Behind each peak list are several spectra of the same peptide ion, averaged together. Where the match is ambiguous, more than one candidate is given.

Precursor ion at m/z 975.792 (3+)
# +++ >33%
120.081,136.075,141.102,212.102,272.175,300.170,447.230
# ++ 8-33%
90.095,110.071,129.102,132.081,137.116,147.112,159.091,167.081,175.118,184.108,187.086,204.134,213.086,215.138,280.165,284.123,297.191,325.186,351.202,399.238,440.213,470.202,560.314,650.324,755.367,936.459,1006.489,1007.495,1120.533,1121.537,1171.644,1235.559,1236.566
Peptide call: LW(triox)VAPPTR(triox)MDAAQLTEEGYYSVFGK - 60%; else other - 40%
Ion assignments: b3 447.23, immonium Y 136.08, immonium F 120.08, y1-H2O 129.10, y3 351.20, immonium W 159.09, y2 204.13, y1 147.11

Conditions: The sample under study is from Escherichia coli. Fragmentation technique: HCD.